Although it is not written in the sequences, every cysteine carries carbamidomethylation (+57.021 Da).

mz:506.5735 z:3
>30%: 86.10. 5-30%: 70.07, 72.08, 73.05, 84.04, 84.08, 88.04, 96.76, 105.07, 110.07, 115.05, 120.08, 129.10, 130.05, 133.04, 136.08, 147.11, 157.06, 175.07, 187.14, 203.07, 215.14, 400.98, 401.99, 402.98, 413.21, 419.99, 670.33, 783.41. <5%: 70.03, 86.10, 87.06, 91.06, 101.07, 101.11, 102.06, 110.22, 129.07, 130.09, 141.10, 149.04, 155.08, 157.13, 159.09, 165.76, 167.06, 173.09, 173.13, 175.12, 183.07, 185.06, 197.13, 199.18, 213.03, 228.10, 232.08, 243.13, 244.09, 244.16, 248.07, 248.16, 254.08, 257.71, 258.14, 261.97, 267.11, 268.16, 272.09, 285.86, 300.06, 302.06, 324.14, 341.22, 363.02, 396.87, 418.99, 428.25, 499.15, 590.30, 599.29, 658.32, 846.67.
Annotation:
mz,ion
147.11,y1 +K
413.21,y3 +HE
599.29,y4 +W
670.33,y5 +A
783.41,y6 +L
658.32,y11 2+
203.07,b2 +DS
129.10,y1-H2O
130.09,y1-NH3
258.14,y2-H2O
185.06,b2-H2O
272.09,b3-H2O
88.04,a1
175.07,a2
84.04,immonium E-H2O
84.08,immonium K-NH3
86.10,immonium L/I
101.11,immonium K
102.06,immonium E
110.07,immonium H
133.04,immonium C(cam)
159.09,immonium W
Matches: {"DSSCATLLAWHEK": 0.99}
Modified residues: only the fixed ones
Precursor mass error: +0.4 ppm
Matched intensity: 47%
Cleavages seen: 6 of 12
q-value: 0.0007
From protein: Actin-related protein 2/3 complex subunit 5 (TRIADDRAFT_53486, B3RPC6)
Residues: 112-124

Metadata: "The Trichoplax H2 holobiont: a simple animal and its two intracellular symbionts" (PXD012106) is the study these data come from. Sample: Trichoplax sp. H2. Sample details: material: whole animals. The peptides come from proteins digested with trypsin. Mass spectrometer Q Exactive, fragmentation HCD.